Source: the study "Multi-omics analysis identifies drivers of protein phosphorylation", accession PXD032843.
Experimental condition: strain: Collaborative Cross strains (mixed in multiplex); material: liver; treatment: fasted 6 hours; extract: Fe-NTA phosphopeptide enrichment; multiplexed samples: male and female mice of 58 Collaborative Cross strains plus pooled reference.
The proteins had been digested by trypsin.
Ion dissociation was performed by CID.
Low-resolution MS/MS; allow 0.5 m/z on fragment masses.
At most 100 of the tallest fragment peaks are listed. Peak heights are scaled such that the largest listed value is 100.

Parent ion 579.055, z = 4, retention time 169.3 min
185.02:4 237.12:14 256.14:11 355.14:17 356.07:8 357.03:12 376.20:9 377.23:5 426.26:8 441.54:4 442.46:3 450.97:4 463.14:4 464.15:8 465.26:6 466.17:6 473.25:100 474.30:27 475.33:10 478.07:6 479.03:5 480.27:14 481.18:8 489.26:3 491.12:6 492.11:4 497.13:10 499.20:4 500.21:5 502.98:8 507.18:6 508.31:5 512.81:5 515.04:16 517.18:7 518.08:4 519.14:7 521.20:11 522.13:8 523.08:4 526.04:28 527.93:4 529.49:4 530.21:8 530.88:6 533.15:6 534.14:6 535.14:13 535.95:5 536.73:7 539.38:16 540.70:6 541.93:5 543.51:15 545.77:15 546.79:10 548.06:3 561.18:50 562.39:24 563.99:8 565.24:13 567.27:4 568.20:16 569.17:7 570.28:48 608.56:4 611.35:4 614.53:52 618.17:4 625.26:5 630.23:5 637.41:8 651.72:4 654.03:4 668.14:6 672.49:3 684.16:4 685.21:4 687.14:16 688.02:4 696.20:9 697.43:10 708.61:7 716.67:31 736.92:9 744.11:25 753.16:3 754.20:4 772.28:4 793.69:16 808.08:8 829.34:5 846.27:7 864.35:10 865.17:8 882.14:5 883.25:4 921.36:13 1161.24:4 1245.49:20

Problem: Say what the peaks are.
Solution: b2 at 185.02 | y2(2+) at 237.12 | b3 at 256.14 | b4 at 355.14 | y1 at 376.20 | b5 at 426.26 | y2 at 473.25 | y2 isotope at 474.30 | b6 at 497.13 | b7 at 568.20 | b7 isotope at 569.17 | b8 at 625.26 | b9 at 696.20 | y10(2+) at 716.67 | b17(2+) at 808.08 | b19(2+) at 921.36

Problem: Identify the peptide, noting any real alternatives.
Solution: (ac)-AAAVAAAGAGEPLS(ph)PEELLPK(tmt)
Estimated confidence: confident, 99%